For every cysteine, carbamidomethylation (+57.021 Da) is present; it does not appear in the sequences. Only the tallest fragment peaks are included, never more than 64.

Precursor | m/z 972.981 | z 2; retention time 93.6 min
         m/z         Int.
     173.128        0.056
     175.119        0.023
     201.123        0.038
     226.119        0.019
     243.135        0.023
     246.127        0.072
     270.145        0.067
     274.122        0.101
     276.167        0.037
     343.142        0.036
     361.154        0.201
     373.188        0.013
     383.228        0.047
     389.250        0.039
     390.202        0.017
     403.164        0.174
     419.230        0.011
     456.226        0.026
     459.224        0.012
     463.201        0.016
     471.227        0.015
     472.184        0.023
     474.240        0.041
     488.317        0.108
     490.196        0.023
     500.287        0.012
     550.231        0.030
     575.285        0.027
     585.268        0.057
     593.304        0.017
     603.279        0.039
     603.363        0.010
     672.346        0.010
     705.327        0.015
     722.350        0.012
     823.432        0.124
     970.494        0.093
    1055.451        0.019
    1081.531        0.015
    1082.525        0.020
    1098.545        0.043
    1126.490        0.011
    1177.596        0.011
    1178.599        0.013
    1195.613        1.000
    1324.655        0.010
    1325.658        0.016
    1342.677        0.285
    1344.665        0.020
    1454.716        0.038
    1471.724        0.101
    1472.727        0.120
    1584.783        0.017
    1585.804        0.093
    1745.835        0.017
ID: SLCLEFPQFGYDVLTR
Conf.: 99%
Monoisotopic mass: 1943.9451 Da
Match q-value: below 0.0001
Protein: BTB domain-containing protein (SMACR_08814, A0A8S8ZJ08)
Residues: 242-257
Neutral mass: 1943.947 Da
Order taken from the database: S1-L2, G10-D12
Ions assigned: 173.128 a2 | 175.119 y1 | 201.123 b2 | 226.119 int PQ | 243.135 int LE | 246.127 int LC-CO | 274.122 int LC | 276.167 y2 | 343.142 b3-H2O | 361.154 b3 | 373.188 int FPQ | 389.250 y3 | 390.202 int LEF | 403.164 int CLE | 456.226 b4-H2O | 474.240 b4 | 488.317 y4 | 550.231 int CLEF | 575.285 a5 | 585.268 b5-H2O | 603.279 b5 | 823.432 y7 | 970.494 y8 | 1081.531 y9-NH3 | 1098.545 y9 | 1177.596 y10-H2O | 1178.599 y10-NH3 | 1195.613 y10 | 1324.655 y11-H2O | 1325.658 y11-NH3 | 1342.677 y11 | 1454.716 y12-NH3 | 1471.724 y12 | 1472.727 y12 iso1 | 1584.783 y13

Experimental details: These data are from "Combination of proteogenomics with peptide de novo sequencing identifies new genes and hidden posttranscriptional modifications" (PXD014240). The sample was prepared from Sordaria macrospora. The sample: strain: R19027 (wild type); genotype: wild type; genome: PRJNA391581; material: mycelium; time: 7 days; medium: BMM liquid medium; method: trypsin digestion, pH 8. The enzyme used for digestion was trypsin.